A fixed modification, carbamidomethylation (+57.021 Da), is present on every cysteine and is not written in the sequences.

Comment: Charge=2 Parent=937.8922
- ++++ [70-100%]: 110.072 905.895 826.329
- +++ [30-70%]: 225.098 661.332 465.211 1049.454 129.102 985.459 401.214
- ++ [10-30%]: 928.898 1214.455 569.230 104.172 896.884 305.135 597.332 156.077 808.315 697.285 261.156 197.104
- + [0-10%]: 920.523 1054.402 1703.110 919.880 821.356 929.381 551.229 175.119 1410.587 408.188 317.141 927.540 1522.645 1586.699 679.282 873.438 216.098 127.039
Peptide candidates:
- HSQTDQEPMCPVGM[+15.9949]NK | confident, 99%
Mods: oxidation on M14
Elemental formula: C74H119N23O28S3
Monoisotopic mass: 1873.7757 Da
Error: -3.1 ppm
Explained intensity: 84%
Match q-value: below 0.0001
Protein match: Collagen alpha-2(IV) chain (COL4A2, P08572)
Location: 1495-1510
Order not fixed by the main ion series: H1-S2, T4-D5, P8-M9, P11-V12, N15-K16
Labelled peaks:
110.072 imm(H)
129.102 y(1)-H2O
197.104 a(2)
216.098 SQ internal
225.098 b(2)
261.156 y(2)
401.214 y(4)-CH4SO
408.188 y(3)
465.211 y(4)
551.229 b(5)-H2O
569.230 b(5)
597.332 y(6)-CH4SO
661.332 y(6)
679.282 b(6)-H2O
697.285 b(6)
808.315 b(7)-H2O
821.356 y(7)
826.329 b(7)
905.895 parent-CH4SO^2+
928.898 parent-H2O^2+
929.381 parent-NH3^2+
985.459 y(9)-CH4SO
1049.454 y(9)
1214.455 b(10)
1410.587 b(12)
1522.645 y(13)
1586.699 y(14)-CH4SO

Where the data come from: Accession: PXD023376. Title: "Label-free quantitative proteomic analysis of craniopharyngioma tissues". The sample comes from Homo sapiens. Experimental condition: material: tumor tissue; clinical group: adamantinomatous craniopharyngioma. Proteolytic enzyme: trypsin. Data were collected with HCD fragmentation on Q Exactive Plus.